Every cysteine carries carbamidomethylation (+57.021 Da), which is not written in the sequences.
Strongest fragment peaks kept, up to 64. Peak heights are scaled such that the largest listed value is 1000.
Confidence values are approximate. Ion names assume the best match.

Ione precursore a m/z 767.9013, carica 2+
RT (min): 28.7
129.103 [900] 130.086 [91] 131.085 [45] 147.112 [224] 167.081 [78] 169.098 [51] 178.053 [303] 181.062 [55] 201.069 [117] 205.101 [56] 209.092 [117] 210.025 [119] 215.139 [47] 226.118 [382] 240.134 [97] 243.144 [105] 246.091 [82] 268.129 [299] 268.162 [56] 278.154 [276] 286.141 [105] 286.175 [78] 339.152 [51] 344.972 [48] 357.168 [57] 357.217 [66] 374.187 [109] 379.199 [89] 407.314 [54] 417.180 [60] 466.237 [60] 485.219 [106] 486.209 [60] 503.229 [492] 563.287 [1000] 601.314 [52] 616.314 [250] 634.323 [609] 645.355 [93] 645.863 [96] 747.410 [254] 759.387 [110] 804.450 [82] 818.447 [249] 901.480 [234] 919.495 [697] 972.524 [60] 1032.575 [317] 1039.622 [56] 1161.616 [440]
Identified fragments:
147.112: y1 +K
278.154: y2 +M
379.199: y3 +T
466.237: y4 +S
563.287: y5 +P
634.323: y6 +A
747.410: y7 +L
818.447: y8 +A
919.495: y9 +T
1032.575: y10 +L
1161.616: y11 +E
645.355: y12++ +K
246.091: b2 +MN
374.187: b3 +K
503.229: b4 +E
616.314: b5 +L
901.480: b8 +TAL
972.524: b9 +A
129.103: y1-H2O
130.086: y1-NH3
485.219: b4-H2O
486.209: b4-NH3
759.387: precursor-NH3++
169.098: internal-AP
215.139: internal-LT
243.144: internal-NK
268.129: internal-PST-H2O
286.141: internal-PST
286.175: internal-LTA
417.180: internal-PSTM
Proposed sequence: MNKELTALAPSTMK (confidence 99%)
PTMs: none | Elemental formula: C65H115N17O21S2 | Explained intensity: 79% | Backbone bonds with an ion: 12 of 13 | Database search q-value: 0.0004 | Precursor neutral mass: 1533.788 Da

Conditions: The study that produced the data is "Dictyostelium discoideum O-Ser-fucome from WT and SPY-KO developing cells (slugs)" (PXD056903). Sampled organism(s): Dictyostelium discoideum. Recorded for this sample: strain: AX3; genotype: wild type; treatment: immunoprecipitation with anti-O-Ser-fucose antibody; extract: anti-FOS immunoprecipitate. The sample was digested using trypsin. MS/MS on Q Exactive Plus, fragmentation by HCD.